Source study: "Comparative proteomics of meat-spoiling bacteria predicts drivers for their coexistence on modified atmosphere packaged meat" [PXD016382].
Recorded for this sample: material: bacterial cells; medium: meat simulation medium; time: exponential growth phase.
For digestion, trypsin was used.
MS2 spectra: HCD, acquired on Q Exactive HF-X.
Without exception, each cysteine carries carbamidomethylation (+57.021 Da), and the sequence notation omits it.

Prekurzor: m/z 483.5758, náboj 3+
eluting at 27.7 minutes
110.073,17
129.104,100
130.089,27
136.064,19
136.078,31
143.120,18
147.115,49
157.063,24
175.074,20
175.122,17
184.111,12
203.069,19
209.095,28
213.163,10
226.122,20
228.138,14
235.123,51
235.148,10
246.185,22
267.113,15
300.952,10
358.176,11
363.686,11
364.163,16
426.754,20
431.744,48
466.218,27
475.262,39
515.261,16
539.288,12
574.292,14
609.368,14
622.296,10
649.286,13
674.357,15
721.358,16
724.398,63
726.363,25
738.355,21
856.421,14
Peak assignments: 147.115 [y1]; 539.288 [y4]; 856.421 [y7]; 574.292 [y9++]; 203.069 [b2]; 129.104 [y1-H2O]; 130.089 [y1-NH3]; 175.074 [a2]; 136.078 [Y immonium]
Possible identities:
* SDVYKDTTTYQK (0.90)
Monoisotopic mass: 1447.6831 Da | Precursor error: +15.5 ppm | Bond coverage: 5 of 11 | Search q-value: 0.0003 | Residues whose order the peaks leave open: S1-D2, Y4-K5, D6-T8, T9-Q11